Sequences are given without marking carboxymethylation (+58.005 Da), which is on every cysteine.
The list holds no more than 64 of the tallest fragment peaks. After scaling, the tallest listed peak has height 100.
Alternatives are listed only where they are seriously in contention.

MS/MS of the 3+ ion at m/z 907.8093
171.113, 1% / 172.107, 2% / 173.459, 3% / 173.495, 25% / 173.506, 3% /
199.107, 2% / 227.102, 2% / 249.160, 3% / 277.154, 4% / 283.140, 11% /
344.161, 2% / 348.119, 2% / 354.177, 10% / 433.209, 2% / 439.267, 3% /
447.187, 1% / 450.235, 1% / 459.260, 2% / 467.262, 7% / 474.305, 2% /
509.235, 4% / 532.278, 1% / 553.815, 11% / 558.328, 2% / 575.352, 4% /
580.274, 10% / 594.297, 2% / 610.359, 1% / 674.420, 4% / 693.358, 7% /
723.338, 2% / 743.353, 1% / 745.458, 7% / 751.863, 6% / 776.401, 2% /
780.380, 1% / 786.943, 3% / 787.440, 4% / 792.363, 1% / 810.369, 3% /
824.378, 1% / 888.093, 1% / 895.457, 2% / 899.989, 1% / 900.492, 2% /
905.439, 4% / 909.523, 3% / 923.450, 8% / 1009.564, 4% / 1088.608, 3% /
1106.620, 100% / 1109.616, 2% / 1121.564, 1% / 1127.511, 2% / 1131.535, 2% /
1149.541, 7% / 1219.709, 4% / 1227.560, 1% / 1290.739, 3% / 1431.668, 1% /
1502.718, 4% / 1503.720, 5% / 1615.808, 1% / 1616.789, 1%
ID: YLVW(diox)ESLPEPGQAIPTYAVTSVLR 85%
Theoretical neutral mass: 2720.4061 Da; Precursor mass error: -0.0 ppm; Backbone bonds with an ion: 14 of 23; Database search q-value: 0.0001; Stretches of unproven order: Y1-L2, V3-W4, P8-E9, P10-Q12, T16-Y17, S21-R24
Ion assignments:
171.113, 1% AV internal / 172.107, 2% ? / 173.459, 3% ? / 173.495, 25% ? / 173.506, 3% ? /
199.107, 2% PT internal / 227.102, 2% PE internal / 249.160, 3% a2 / 277.154, 4% b2 / 283.140, 11% PGQ internal /
344.161, 2% ? / 348.119, 2% W(diox)E internal / 354.177, 10% PGQA internal / 433.209, 2% PTYA internal / 439.267, 3% ? /
447.187, 1% VW(diox)E internal / 450.235, 1% ? / 459.260, 2% ? / 467.262, 7% PGQAI internal / 474.305, 2% y4 /
509.235, 4% PEPGQ internal / 532.278, 1% PTYAV internal / 553.815, 11% y10 2+ / 558.328, 2% y5-NH3 / 575.352, 4% y5 /
580.274, 10% PEPGQA internal / 594.297, 2% b4 / 610.359, 1% y11 2+ / 674.420, 4% y6 / 693.358, 7% ? /
723.338, 2% b5 / 743.353, 1% ? / 745.458, 7% y7 / 751.863, 6% ? / 776.401, 2% ? /
780.380, 1% ? / 786.943, 3% y15 2+ / 787.440, 4% y15 2+ iso1 / 792.363, 1% b6-H2O / 810.369, 3% b6 /
824.378, 1% ? / 888.093, 1% ? / 895.457, 2% a7 / 899.989, 1% y17 2+ / 900.492, 2% y17 2+ iso1 /
905.439, 4% b7-H2O / 909.523, 3% ? / 923.450, 8% b7 / 1009.564, 4% y9 / 1088.608, 3% y10-H2O /
1106.620, 100% y10 / 1109.616, 2% ? / 1121.564, 1% ? / 1127.511, 2% ? / 1131.535, 2% b9-H2O /
1149.541, 7% b9 / 1219.709, 4% y11 / 1227.560, 1% ? / 1290.739, 3% y12 / 1431.668, 1% b12 /
1502.718, 4% b13 / 1503.720, 5% b13 iso1 / 1615.808, 1% b14 / 1616.789, 1% ?

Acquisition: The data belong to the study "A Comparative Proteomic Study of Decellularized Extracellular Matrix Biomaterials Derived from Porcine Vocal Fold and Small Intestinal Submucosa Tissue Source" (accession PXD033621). Species of origin: Sus scrofa. Experimental condition: material: small intestinal submucosa; treatment: decellularized (commercial). The protease here was trypsin. Spectra were acquired on Orbitrap Fusion.